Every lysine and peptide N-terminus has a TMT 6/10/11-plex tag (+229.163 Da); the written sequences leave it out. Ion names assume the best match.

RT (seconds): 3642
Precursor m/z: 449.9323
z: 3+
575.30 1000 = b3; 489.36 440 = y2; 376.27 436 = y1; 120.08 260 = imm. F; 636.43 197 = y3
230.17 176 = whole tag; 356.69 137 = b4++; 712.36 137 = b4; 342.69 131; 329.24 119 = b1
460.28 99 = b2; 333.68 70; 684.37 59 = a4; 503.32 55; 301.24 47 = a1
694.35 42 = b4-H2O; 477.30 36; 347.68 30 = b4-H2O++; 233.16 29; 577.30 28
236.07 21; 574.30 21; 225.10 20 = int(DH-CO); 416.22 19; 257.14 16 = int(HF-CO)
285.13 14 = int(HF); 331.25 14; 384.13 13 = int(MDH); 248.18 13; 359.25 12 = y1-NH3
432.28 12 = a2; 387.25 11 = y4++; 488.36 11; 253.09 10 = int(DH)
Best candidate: VMDHFIK - secure
Modified residues: only the fixed ones; Monoisotopic mass: 1346.7786 Da; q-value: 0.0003; From protein: Endoplasmic reticulum chaperone BiP (Hsc70-3, P29844)

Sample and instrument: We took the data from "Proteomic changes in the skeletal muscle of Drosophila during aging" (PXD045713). Material from Drosophila melanogaster was analysed. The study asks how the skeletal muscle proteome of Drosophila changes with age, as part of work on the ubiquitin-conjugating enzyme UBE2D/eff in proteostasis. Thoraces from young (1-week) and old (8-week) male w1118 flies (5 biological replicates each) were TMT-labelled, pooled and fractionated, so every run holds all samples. The sample: run type: fraction series; strain: w1118; material: thorax (skeletal muscle), male; mixed conditions: age 1 week and 8 weeks; fraction: 3. Digestion was done with trypsin. Run on Orbitrap Fusion, fragmented with HCD.